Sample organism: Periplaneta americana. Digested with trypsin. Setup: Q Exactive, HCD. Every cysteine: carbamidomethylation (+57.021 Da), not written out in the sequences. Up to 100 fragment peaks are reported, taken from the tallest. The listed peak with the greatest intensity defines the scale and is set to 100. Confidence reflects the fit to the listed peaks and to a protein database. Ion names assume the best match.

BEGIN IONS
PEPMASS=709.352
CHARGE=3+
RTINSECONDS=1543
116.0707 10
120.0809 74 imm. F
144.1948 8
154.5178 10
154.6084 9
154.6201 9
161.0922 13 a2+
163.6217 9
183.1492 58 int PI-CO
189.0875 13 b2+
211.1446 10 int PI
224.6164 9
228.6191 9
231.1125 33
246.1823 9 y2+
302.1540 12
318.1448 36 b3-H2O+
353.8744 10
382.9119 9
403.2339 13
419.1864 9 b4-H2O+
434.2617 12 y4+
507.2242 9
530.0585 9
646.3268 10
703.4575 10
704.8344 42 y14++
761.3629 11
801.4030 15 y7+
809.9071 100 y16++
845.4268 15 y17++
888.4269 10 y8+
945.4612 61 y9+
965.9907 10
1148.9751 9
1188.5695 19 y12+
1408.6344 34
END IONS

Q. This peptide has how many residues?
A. 21 amino acid residues.

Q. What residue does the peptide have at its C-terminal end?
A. Lysine [K].

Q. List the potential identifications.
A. STFTAPIGYGSVGSTHESTVK
Certainty: 99%

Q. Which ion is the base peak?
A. Identity of m/z 809.9071: y16++ - the last 16 residues (PIGYGSVGSTHESTVK), charge 2+.

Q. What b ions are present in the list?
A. b2.

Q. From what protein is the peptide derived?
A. Uncharacterized protein (ANN_16830, A0ABQ8SS04), residues 108 to 128.

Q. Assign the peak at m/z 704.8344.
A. Assignment for m/z 704.8344: y14++, i.e. the last 14 residues (GYGSVGSTHESTVK), charge 2+.